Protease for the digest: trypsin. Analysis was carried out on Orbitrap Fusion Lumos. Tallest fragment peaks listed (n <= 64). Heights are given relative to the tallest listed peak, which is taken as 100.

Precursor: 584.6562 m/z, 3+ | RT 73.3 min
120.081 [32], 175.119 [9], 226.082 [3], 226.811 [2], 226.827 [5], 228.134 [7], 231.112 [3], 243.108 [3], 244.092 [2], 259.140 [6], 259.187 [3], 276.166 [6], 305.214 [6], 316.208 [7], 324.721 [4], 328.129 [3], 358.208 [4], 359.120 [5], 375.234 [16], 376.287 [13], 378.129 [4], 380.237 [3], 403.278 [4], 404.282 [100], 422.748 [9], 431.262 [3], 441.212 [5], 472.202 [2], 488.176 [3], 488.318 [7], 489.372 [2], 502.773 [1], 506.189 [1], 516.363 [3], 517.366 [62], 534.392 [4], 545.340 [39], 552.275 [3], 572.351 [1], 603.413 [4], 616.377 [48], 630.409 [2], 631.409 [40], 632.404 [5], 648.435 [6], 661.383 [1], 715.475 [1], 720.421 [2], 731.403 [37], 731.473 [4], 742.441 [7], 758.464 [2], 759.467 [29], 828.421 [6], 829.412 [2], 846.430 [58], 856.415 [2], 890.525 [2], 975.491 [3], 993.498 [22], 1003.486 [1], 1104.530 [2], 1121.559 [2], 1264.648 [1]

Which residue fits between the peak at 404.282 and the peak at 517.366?
The peaks are 113.084 apart, matching leucine or isoleucine (L/I) with residue mass 113.084.

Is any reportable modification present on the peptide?
Yep: a TMTpro tag on the N-terminus.

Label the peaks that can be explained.
175.119 -> y1, 276.166 -> y2, 375.234 -> y3, 488.318 -> y4, 545.340 -> y5, 616.377 -> y6, 731.403 -> y7, 846.430 -> y8, 993.498 -> y9, 1121.559 -> y10, 404.282 -> b1, 517.366 -> b2, 631.409 -> b3, 759.467 -> b4, 1264.648 -> b9, 259.140 -> y2-NH3, 358.208 -> y3-NH3, 828.421 -> y8-H2O, 829.412 -> y8-NH3, 975.491 -> y9-H2O, 1104.530 -> y10-NH3, 552.275 -> y10-H2O²⁺, 742.441 -> b4-NH3, 376.287 -> a1, 489.372 -> a2, 603.413 -> a3, 731.473 -> a4, 228.134 -> LN internal, 243.108 -> NQ internal, 244.092 -> DAG internal, 359.120 -> DDAG internal, 378.129 -> FDD internal, 506.189 -> QFDD internal, 120.081 -> imm(F), 305.214 -> cleaved tag

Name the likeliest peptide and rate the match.
[TMTpro]-VLNQFDDAGIVTR (confident)